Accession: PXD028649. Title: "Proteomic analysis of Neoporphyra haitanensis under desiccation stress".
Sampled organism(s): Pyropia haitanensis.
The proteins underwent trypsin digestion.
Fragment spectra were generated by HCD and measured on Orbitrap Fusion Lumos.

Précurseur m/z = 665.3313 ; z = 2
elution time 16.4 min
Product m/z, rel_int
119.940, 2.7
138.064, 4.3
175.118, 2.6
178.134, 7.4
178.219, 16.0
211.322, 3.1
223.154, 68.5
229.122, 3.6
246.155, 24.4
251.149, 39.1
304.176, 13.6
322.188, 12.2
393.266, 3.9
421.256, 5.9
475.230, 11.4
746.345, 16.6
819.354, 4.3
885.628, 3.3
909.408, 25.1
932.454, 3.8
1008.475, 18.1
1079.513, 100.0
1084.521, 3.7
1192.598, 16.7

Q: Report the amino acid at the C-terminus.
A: The residue is arginine (R).

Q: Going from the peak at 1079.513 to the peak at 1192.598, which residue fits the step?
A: Measured gap 113.085 versus residue mass 113.084: a match to leucine or isoleucine (L/I).

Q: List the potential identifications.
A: HIAVYGVDNDAR (prob. 99%)

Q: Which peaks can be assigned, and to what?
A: y10 1079.513; a2 223.154; b2 251.149; y8 909.408; y2 246.155; y9 1008.475; y11 1192.598; y7 746.345; b3-H2O 304.176; b3 322.188; y4 475.230; b4 421.256; y1 175.118

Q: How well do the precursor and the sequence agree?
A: The theoretical value, m/z 665.3309, yields a relative error of +0.6 ppm.

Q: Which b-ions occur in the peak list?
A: b2, b3 and b4.

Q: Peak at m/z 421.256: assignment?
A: The peak at m/z 421.256 is assigned to b4, which represents the first 4 residues (HIAV), charge 1+.